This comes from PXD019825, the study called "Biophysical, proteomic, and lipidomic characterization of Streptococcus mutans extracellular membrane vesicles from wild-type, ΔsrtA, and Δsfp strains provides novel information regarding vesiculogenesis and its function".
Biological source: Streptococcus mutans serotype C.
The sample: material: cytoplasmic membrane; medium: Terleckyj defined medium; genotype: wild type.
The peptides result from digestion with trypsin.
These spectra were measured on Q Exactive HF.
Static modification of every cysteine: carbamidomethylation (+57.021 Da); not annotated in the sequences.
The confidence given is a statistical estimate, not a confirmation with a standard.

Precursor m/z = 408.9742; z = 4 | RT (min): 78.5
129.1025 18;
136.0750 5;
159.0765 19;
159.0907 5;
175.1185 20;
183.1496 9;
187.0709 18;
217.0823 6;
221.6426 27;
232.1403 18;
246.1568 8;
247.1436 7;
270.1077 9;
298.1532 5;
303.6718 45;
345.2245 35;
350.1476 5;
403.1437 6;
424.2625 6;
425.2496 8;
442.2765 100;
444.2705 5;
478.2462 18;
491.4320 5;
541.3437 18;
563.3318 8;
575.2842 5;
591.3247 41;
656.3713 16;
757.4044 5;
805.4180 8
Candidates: {"KWYIVDATDVPLGR": "99%"}
Chemical formula: C76H117N19O21; Monoisotopic mass: 1631.8671 Da; Bonds covered: 9 of 13; Observed mass: 1631.868 Da; Order not fixed by the main ion series: K1-Y3, V5-D6, A7-T8
Peaks accounted for: 175.1185 -> y1; 232.1403 -> y2; 345.2245 -> y3; 442.2765 -> y4; 221.6426 -> y4(2+); 541.3437 -> y5; 656.3713 -> y6; 478.2462 -> b3; 591.3247 -> b4; 805.4180 -> b6; 424.2625 -> y4-H2O; 425.2496 -> y4-NH3; 298.1532 -> b2-NH3; 563.3318 -> a4; 159.0765 -> int DA-CO; 187.0709 -> int DA; 217.0823 -> int TD; 350.1476 -> int WY; 403.1437 -> int DATD; 136.0750 -> Y immonium; 159.0907 -> W immonium